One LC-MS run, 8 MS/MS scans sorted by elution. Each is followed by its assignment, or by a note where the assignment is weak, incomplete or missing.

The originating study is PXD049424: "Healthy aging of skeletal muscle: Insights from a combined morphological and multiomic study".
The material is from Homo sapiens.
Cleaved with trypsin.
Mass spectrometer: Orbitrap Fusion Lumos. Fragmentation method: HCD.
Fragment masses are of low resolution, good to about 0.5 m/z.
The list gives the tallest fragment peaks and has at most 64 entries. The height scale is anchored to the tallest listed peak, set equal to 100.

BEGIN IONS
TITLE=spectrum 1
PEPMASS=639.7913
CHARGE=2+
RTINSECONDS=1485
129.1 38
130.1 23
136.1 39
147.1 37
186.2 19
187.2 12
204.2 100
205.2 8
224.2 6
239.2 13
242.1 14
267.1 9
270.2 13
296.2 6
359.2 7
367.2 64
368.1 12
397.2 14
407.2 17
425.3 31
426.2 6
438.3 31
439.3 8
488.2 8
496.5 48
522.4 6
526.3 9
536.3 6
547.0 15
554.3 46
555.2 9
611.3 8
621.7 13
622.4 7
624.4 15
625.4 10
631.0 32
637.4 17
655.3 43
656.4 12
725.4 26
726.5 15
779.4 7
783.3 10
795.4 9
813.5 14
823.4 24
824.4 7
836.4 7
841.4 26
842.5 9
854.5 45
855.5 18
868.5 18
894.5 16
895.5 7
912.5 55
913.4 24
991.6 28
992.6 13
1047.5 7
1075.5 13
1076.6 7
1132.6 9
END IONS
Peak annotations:
147.1	y1
204.2	y2
367.2	y3
438.3	y4
624.4	y5
725.4	y6
854.5	y7
991.6	y8
496.5	y8^2
547.0	y9^2
425.3	b4
554.3	b5
655.3	b6
841.4	b7
912.5	b8
1075.5	b9
1132.6	b10
129.1	y1-18
186.2	y2-18
836.4	y7-18
270.2	b3-18
407.2	b4-18
536.3	b5-18
637.4	b6-18
823.4	b7-18
894.5	b8-18
397.2	a4
526.3	a5
1047.5	a9
631.0	precursor-18^2
136.1	imm Y
368.1	y3 13C
426.2	b4 13C
439.3	y4 13C
555.2	b5 13C
656.4	b6 13C
726.5	y6 13C
842.5	b7 13C
855.5	y7 13C
913.4	b8 13C
992.6	y8 13C
1076.6	b9 13C
Matches:
1. [+27.9949]-ASTHETWAYGK, 85%
Mass error: +0.3 ppm
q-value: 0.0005
From protein: Alpha-actinin-2 (ACTN2, P35609)
Protein's organism: Homo sapiens
Measured neutral mass: 1277.568 Da
Residues the ladder does not order: A1-S2

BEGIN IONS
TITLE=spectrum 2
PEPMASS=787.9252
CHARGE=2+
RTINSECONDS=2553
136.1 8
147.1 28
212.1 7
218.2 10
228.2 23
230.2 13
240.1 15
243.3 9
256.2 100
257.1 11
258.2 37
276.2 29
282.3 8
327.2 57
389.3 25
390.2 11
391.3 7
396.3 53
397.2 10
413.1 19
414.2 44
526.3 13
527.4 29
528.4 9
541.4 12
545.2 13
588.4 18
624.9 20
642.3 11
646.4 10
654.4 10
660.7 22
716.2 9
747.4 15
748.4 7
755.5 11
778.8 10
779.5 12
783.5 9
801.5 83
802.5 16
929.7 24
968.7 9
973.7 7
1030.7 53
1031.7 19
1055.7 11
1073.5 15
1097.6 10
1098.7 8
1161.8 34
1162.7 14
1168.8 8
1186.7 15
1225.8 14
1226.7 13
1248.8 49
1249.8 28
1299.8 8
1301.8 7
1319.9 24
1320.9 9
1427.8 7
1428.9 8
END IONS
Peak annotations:
147.1	y1
276.2	y2
389.3	y3
801.5	y7
929.7	y8
1030.7	y9
1161.8	y10
1248.8	y11
624.9	y11^2
1319.9	y12
660.7	y12^2
256.2	b2
327.2	b3
414.2	b4
545.2	b5
646.4	b6
1073.5	b10
1186.7	b11
1299.8	b12
1428.9	b13
258.2	y2-18
783.5	y7-18
1301.8	y12-18
396.3	b4-18
1055.7	b10-18
1168.8	b11-18
228.2	a2
778.8	precursor-18^2
802.5	y7 13C
1031.7	y9 13C
1162.7	y10 13C
1249.8	y11 13C
1320.9	y12 13C
Matches:
1. [+27.9949]-QVASMTKPTTIIEK, 90%
Mass error: -1.7 ppm
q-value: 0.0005
From protein: Fatty acid-binding protein, heart (FABP3, P05413)
Protein's organism: Homo sapiens
Measured neutral mass: 1573.836 Da
Residues the ladder does not order: Q1-V2, P8-T10

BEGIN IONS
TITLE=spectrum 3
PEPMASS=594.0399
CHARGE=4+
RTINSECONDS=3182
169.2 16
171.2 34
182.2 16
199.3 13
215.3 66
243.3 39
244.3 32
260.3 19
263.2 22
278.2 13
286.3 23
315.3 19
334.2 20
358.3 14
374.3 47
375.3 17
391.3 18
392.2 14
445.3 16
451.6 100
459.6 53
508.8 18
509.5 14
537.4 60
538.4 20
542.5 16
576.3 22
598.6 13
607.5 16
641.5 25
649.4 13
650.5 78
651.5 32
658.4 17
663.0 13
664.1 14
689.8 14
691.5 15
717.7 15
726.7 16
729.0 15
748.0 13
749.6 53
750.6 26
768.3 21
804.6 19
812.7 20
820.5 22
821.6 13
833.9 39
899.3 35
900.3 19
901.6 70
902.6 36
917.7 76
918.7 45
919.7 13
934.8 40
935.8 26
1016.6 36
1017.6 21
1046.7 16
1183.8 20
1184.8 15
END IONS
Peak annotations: no ion series assigned
Matches: unassigned
Measured neutral mass: 2372.130 Da

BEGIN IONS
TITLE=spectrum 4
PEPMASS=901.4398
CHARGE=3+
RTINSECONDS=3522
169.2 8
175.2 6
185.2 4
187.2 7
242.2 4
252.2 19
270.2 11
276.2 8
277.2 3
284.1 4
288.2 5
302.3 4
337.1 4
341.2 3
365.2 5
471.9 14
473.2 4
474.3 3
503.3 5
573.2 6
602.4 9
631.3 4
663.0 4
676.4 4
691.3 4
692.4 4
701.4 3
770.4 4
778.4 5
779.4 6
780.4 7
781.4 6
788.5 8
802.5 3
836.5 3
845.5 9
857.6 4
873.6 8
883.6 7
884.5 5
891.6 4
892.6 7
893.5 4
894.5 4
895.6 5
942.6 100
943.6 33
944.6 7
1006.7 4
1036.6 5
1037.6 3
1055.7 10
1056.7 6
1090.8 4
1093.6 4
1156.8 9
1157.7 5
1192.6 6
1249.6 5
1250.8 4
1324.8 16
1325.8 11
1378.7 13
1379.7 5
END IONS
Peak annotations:
175.2	y1
503.3	y4
252.2	y4^2
602.4	y5
701.4	y6
788.5	y7
845.5	y8
942.6	y9
471.9	y9^2
1055.7	y10
1156.8	y11
1324.8	y13
663.0	y13^2
1036.6	b7
1093.6	b8
1192.6	b9
1249.6	b10
1378.7	b11
802.5	b5-18
943.6	y9 13C
1056.7	y10 13C
1157.7	y11 13C
1250.8	b10 13C
1325.8	y13 13C
1379.7	b11 13C
Matches:
1. IC[+305.0682]AINSEGVGEPATLPGSVVAQER, 50%
Measured neutral mass: 2701.298 Da

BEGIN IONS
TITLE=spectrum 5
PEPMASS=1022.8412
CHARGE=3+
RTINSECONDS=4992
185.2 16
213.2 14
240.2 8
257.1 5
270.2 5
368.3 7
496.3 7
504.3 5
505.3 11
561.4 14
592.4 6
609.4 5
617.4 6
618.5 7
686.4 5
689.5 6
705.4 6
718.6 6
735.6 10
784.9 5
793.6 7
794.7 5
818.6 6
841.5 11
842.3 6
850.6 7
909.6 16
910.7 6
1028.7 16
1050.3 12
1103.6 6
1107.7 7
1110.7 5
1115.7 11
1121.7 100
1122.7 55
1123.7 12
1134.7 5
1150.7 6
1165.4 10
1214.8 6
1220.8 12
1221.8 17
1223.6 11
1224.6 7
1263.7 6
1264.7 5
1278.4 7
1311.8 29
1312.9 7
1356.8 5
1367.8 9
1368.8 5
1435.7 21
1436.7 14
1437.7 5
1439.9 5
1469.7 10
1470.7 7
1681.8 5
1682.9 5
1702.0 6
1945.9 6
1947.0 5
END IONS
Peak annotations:
505.3	y5
618.5	y6
689.5	y7
909.6	y9
1121.7	y11
561.4	y11^2
1220.8	y12
1367.8	y13
213.2	b2
793.6	b7
1134.7	b10
1263.7	b11
1435.7	b13
718.6	b13^2
850.6	b15^2
1945.9	b17
1103.6	y11-18
1681.8	b15-18
841.5	b15-18^2
185.2	a2
609.4	a6
910.7	y9 13C
1122.7	y11 13C
1264.7	b11 13C
1368.8	y13 13C
1436.7	b13 13C
1947.0	b17 13C
Matches:
1. LVID[-18.0106]DVRPEDEGDYTFVPDGYALSLSAK, 35%
2. LVIDD[-18.0106]VRPEDEGDYTFVPDGYALSLSAK, 35%
3. LVIDDVRPED[-18.0106]EGDYTFVPDGYALSLSAK, 10%
From protein: Myosin-binding protein C, fast-type (MYBPC2, Q14324)
Protein's organism: Homo sapiens
Measured neutral mass: 3065.502 Da

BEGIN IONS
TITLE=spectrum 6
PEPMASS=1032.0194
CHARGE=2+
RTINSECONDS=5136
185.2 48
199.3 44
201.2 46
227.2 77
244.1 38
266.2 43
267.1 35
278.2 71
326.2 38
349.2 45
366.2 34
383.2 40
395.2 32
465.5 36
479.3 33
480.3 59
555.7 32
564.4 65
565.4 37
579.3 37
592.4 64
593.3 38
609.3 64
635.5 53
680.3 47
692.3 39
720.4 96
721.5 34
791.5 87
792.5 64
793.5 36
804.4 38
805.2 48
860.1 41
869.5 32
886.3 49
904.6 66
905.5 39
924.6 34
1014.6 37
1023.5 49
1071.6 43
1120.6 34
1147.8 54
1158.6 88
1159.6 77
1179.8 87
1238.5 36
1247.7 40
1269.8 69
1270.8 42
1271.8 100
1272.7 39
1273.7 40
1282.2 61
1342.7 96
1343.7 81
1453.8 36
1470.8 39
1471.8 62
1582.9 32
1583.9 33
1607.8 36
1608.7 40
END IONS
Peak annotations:
278.2	y2
349.2	y3
480.3	y4
609.3	y5
680.3	y6
793.5	y7
924.6	y8
1071.6	y9
1158.6	y10
1271.8	y11
1342.7	y12
1471.8	y13
1608.7	y14
805.2	y14^2
869.5	y15^2
227.2	b2
326.2	b3
592.4	b5
199.3	a2
1159.6	y10 13C
1272.7	y11 13C
1343.7	y12 13C
Matches:
1. LLVEHQ[+0.9840]AISFMLAEMAMK, 50%
2. LLVEHQAISFMLAEMAMK as its M+1 isotope, 35%
From protein: Medium-chain specific acyl-CoA dehydrogenase, mitochondrial (ACADM, P11310)
Protein's organism: Homo sapiens
Measured neutral mass: 2062.024 Da

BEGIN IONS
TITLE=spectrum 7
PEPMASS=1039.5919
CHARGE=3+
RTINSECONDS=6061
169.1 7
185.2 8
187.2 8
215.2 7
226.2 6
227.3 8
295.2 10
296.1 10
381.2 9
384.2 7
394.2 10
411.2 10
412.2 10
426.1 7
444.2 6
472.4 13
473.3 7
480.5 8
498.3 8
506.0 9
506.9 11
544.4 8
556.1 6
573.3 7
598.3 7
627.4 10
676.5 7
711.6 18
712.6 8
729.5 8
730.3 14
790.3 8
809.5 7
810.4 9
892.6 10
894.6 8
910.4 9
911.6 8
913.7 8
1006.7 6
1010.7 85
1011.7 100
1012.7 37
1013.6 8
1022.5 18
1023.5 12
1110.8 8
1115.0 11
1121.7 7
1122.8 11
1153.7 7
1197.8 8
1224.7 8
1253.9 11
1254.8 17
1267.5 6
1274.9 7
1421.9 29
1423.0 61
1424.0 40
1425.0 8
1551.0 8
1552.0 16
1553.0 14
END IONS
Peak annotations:
472.4	y4
573.3	y5
729.5	y7
913.7	y9
1010.7	y10
506.0	y10^2
1253.9	y13
1421.9	y15
1551.0	y16
444.2	b5
1121.7	b12-18
185.2	a2
1224.7	a13
627.4	y13^2 or b13^2
711.6	y15^2 or y7-18
Matches:
1. VLGSSVPLEASVLVTIEPAGSVPALGVTPTVR as its M+1 isotope, 25%
Measured neutral mass: 3115.754 Da (M+1 peak)

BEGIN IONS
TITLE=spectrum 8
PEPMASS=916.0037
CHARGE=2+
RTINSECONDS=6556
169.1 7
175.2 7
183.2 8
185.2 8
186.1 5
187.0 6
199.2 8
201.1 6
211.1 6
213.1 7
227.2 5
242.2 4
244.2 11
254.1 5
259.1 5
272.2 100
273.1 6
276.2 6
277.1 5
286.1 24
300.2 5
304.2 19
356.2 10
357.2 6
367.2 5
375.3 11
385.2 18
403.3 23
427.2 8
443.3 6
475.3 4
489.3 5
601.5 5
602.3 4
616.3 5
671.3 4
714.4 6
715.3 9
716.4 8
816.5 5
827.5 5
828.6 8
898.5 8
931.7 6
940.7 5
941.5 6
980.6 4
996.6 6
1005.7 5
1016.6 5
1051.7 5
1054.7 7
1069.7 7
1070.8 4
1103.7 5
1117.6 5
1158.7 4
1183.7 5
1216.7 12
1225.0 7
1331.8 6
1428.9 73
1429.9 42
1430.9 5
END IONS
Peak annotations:
175.2	y1
272.2	y2
601.5	y5
714.4	y6
827.5	y7
940.7	y8
1069.7	y9
1216.7	y10
1331.8	y11
1428.9	y12
715.3	y12^2
828.6	y14^2
304.2	b2
403.3	b3
1117.6	b9
254.1	y2-18
1051.7	y9-18
286.1	b2-18
385.2	b3-18
276.2	a2
375.3	a3
1070.8	y9 13C
1429.9	y12 13C
Matches:
1. [+27.9949]-FKVPDFELLLLTDPR, 75%
Measured neutral mass: 1829.993 Da